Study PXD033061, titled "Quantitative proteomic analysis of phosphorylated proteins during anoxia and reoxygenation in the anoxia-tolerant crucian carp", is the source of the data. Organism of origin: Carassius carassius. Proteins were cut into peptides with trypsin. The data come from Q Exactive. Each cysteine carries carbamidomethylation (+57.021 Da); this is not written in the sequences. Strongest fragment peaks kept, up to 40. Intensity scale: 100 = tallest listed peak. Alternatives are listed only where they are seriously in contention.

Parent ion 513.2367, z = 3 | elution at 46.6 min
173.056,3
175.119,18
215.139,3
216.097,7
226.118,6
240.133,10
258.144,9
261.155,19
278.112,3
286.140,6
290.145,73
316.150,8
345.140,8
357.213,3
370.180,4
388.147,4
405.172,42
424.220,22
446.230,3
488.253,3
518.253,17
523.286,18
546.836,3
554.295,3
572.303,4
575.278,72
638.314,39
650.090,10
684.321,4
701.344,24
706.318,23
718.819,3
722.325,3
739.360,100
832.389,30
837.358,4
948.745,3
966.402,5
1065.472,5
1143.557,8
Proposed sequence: TNEKVEMMGLN(deam)DR
Estimated confidence: 99%
Modifications: deamidation on N11
Precursor error: -1.9 ppm
Matched intensity: 59%
Bonds covered: 11 of 12
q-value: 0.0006
Measured neutral mass: 1536.688 Da
Order not shown by the fragments: T1-N2
Explained peaks: 175.119 y1, 290.145 y2, 405.172 y3, 518.253 y4, 575.278 y5, 706.318 y6, 837.358 y7, 966.402 y8, 1065.472 y9, 216.097 b2, 345.140 b3, 572.303 b5, 701.344 b6, 832.389 b7, 388.147 y3-NH3, 554.295 b5-H2O, 684.321 b6-NH3, 240.133 int EK-H2O, 258.144 int EK, 286.140 int GLN(deam), 357.213 int EKV, 488.253 int KVEM